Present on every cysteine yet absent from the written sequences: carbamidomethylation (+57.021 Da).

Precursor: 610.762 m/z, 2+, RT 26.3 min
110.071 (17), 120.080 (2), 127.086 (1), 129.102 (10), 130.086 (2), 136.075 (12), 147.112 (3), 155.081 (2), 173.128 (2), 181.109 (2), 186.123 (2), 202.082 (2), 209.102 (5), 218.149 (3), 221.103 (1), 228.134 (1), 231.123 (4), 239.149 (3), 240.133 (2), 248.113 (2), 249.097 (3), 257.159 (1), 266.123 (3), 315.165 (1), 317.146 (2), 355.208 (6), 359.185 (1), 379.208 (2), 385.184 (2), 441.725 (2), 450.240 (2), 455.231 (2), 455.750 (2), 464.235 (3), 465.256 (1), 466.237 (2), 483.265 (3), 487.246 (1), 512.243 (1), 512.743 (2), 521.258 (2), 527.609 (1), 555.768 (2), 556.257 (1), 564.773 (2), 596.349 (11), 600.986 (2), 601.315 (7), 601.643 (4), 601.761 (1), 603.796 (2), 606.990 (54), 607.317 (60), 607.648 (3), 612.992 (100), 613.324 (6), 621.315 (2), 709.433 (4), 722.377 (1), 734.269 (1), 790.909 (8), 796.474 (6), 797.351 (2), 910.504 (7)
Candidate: not identified

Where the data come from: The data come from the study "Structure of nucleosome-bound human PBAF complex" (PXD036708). The origin of the sample is Homo sapiens. Conditions of this sample: strain: Expi293F; material: purified recombinant PBAF complex bound to acetylated nucleosome; treatment: DSS cross-linking with ADP-BeF3. The proteins had been digested by trypsin. Spectra were recorded on Q Exactive using HCD fragmentation.